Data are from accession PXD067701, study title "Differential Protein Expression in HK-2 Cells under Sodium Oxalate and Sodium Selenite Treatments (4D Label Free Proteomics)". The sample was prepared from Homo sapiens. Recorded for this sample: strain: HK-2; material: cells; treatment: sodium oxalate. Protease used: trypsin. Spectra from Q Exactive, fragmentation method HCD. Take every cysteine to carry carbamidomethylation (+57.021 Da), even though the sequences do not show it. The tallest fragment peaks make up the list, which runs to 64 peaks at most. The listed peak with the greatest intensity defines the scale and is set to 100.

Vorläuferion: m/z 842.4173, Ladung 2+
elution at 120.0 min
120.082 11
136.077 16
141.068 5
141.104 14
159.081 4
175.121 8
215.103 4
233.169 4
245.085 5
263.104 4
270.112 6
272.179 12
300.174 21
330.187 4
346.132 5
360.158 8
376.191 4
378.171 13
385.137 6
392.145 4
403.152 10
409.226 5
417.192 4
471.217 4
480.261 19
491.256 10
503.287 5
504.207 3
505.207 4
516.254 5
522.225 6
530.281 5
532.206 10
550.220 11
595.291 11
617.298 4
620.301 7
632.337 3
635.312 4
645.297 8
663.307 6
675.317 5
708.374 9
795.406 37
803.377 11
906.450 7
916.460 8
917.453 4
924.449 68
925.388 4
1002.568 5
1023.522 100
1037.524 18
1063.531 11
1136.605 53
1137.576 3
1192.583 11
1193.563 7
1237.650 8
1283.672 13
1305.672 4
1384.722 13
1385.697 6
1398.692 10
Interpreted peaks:
- y1, 175.12
- y5, 675.32
- y6, 803.38
- y7, 916.46
- y8, 1063.53
- y9, 1192.58
- y10, 1305.67
- b9, 1137.58
- immonium F, 120.08
- immonium Y, 136.08
Best hit: [+43.0058]-ATYLEFIQQNEER - 0.35 / something unlisted - 0.65
Observed mass: 1682.820 Da